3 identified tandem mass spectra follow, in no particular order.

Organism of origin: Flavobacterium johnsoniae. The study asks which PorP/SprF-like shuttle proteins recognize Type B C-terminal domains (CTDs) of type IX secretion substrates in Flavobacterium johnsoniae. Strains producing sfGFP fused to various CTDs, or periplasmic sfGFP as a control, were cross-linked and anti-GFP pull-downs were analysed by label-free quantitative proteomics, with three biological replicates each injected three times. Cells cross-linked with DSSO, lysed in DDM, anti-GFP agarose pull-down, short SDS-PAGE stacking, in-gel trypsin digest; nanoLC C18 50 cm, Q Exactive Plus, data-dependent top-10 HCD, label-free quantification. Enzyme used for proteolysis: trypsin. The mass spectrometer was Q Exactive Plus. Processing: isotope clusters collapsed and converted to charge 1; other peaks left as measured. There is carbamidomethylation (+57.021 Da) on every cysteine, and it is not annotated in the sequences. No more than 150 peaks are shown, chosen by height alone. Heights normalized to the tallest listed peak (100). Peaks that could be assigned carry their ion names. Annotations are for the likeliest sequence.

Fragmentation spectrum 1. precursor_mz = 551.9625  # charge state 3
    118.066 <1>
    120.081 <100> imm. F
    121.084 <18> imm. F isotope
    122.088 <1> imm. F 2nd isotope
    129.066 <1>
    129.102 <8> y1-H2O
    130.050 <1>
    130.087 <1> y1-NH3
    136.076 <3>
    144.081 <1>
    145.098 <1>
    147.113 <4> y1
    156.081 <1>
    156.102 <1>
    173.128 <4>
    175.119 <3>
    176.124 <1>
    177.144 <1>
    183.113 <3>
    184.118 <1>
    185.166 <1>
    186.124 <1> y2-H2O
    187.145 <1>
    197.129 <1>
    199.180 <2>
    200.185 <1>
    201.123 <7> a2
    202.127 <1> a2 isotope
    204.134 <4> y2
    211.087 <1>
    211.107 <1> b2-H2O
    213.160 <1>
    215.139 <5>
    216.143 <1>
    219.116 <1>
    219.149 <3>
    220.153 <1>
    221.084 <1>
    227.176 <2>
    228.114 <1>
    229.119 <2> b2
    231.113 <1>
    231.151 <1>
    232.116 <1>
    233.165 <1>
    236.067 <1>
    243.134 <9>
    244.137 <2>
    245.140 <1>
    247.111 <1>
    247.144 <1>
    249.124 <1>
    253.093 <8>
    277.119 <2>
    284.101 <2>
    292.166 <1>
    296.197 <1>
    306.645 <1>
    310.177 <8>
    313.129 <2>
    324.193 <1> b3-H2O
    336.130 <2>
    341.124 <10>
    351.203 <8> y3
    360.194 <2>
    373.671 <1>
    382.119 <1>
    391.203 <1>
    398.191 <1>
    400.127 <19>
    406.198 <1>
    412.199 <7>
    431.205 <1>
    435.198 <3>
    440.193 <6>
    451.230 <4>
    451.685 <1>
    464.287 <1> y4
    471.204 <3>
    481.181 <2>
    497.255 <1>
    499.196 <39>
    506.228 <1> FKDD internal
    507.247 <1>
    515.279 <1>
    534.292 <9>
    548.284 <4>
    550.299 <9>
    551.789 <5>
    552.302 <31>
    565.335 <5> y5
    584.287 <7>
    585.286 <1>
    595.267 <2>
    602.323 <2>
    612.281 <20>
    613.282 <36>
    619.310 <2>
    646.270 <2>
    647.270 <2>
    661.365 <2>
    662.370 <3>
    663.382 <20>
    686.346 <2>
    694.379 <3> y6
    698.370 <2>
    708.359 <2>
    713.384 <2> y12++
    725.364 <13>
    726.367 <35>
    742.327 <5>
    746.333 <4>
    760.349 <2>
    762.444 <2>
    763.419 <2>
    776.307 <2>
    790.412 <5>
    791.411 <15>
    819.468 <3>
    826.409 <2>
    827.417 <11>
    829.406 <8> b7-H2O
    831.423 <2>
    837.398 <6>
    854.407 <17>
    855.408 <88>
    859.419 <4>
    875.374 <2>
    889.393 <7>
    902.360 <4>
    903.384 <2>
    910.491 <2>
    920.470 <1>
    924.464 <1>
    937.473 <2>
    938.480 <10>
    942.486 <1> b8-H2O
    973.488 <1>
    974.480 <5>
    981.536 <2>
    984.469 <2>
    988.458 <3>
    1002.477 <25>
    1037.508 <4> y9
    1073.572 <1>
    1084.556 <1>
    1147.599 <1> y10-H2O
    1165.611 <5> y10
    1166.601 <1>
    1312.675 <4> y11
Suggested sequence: EVIFKDDLETIFGK
Reliability: high
PTMs: none; Chemical formula: C77H120N16O24; Precursor mass error: -0.3 ppm; Order taken from the database: E1-V2, D6-L8

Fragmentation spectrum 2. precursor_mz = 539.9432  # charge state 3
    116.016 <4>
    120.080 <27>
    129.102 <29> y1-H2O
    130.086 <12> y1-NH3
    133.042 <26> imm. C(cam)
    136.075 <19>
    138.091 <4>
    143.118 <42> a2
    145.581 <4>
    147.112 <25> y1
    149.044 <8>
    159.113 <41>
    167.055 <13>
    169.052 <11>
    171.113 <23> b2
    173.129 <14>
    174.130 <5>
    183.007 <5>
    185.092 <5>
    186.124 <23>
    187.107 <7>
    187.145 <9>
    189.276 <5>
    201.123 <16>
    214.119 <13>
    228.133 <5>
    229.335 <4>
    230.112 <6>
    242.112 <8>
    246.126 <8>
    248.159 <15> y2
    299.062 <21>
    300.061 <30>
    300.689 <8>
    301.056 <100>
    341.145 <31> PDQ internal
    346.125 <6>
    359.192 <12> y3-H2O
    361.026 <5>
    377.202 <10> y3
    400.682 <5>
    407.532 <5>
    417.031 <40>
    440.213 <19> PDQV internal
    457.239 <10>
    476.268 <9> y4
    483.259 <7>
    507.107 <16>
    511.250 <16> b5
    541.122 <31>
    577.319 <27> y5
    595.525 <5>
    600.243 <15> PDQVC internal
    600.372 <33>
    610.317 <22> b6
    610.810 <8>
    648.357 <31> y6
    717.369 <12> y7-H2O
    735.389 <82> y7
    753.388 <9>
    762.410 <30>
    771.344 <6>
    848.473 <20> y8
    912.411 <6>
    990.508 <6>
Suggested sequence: VAPDQVCISATVETK
Reliability: high
PTMs: only the fixed ones; Chemical formula: C68H116N18O25S; Precursor mass error: -0.1 ppm; Order taken from the database: V1-A2, P3-Q5

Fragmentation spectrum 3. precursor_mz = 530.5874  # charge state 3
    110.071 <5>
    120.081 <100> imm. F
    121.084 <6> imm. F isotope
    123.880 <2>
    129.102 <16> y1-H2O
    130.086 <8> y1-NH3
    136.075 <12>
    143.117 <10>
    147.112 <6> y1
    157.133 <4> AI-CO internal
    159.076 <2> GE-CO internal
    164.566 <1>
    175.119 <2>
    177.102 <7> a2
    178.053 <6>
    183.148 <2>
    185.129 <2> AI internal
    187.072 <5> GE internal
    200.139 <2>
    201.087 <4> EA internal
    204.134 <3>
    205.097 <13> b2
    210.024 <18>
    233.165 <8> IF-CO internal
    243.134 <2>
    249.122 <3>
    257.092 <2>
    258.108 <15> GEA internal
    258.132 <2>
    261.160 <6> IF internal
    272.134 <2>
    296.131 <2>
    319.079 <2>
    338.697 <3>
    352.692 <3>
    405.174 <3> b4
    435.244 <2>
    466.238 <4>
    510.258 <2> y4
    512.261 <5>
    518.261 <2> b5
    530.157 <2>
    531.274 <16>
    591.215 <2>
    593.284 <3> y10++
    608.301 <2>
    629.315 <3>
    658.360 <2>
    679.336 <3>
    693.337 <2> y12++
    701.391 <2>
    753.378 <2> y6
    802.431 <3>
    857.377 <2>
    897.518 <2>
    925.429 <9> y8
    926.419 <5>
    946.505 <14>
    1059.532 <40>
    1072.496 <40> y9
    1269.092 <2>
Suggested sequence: FGEAIFGDDKSFEK
Reliability: high
PTMs: none; Chemical formula: C73H104N16O24; Precursor mass error: -0.4 ppm; Order taken from the database: F1-G2, E3-A4, G7-D8, D9-K10, S11-E13